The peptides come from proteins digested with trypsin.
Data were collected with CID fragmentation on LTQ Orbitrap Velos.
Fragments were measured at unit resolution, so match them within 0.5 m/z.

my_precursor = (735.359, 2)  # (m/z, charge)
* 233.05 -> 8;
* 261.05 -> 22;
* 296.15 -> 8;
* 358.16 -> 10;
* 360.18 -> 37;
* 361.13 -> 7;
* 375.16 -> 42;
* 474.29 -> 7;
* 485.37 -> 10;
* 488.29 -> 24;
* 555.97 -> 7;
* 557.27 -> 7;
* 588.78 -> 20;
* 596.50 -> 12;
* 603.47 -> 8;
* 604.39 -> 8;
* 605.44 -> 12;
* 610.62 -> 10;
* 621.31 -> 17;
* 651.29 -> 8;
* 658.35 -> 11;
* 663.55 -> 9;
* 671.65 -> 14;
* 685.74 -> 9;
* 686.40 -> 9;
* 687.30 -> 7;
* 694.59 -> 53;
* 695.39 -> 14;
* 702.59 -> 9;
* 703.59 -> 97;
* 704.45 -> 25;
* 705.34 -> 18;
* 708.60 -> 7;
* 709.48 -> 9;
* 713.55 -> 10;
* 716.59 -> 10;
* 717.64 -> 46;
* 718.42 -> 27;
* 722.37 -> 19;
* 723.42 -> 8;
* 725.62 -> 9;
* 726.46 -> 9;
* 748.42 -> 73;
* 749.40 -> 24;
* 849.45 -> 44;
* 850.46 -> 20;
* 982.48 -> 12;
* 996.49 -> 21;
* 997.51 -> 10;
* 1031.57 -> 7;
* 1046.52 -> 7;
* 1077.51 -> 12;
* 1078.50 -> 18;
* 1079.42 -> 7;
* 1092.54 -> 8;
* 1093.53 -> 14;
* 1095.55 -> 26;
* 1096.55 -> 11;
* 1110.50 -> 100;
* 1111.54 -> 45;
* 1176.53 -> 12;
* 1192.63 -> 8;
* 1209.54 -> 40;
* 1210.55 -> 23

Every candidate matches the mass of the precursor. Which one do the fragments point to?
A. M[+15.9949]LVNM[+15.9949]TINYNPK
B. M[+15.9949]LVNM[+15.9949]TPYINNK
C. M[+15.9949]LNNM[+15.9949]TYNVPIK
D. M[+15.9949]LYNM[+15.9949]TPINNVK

Candidate B, M[+15.9949]LVNM[+15.9949]TPYINNK.

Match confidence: confident, 99%
Assigned peaks: 1110.50 is y9, 748.42 is y6, 1111.54 is y9 isotope, 849.45 is y7, 375.16 is y3, 1209.54 is y10 or b10, 360.18 is b3, 1095.55 is b9, 488.29 is y4, 749.40 is y6 isotope, 261.05 is y2 or b2, 996.49 is y8, 850.46 is y7 isotope, 722.37 is b6, 1078.50 is b9-NH3, 621.31 is b5, 1093.53 is y9-NH3, 605.44 is y10^2+, 982.48 is b8, 1077.51 is b9-H2O, 1096.55 is b9 isotope, 997.51 is y8 isotope, 358.16 is y3-NH3, 726.46 is prec-H2O^2+, 233.05 is a2, 723.42 is b6 isotope, 1192.63 is b10-NH3 or y10-NH3, 1092.54 is y9-H2O, 651.29 is y5, 474.29 is b4, 555.97 is y9^2+, 361.13 is b3 isotope, 1079.42 is b9-NH3 isotope